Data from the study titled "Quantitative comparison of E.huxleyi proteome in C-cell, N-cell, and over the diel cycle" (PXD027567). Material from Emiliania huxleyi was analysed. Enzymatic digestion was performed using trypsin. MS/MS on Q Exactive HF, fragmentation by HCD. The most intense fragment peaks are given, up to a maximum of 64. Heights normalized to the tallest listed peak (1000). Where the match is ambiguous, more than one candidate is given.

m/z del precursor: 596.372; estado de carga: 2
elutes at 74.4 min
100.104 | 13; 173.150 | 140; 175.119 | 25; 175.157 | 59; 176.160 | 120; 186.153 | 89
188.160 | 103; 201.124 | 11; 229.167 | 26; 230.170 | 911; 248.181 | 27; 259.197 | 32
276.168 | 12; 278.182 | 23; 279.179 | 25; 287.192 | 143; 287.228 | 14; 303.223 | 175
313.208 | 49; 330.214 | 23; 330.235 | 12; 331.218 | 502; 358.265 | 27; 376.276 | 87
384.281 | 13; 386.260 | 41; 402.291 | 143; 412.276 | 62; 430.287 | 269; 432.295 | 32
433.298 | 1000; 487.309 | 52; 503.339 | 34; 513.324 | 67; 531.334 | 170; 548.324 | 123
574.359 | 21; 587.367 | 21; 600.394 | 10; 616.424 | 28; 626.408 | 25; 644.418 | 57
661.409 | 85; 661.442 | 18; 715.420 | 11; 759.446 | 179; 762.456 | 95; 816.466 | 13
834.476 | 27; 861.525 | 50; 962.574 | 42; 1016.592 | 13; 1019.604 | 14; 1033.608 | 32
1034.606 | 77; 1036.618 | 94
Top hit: [+229.1629]-TVTLDGK[+229.1629] [almost certain, 99%]
PTMs: a TMT 6/10/11-plex tag on the N-terminus and a TMT 6/10/11-plex tag on K7; Molecular formula: C47[13C]8H96N10[15N]2O16; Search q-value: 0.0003; Observed mass: 1190.729 Da; Stretches of unproven order: none
Labelled peaks: 433.298 [y2], 230.170 [intact tag], 331.218 [b1], 430.287 [b2], 759.446 [b5], 303.223 [a1], 531.334 [b3], 402.291 [a2], 548.324 [y3], 762.456 [y5], 376.276 [y1], 661.409 [y4], 513.324 [b3-H2O], 412.276 [b2-H2O], 644.418 [b4], 861.525 [y6], 503.339 [a3], 616.424 [a4], 358.265 [y1-H2O], 626.408 [b4-H2O], 587.367 [prec-H2O 2+], 816.466 [b6], 201.124 [int(VT)]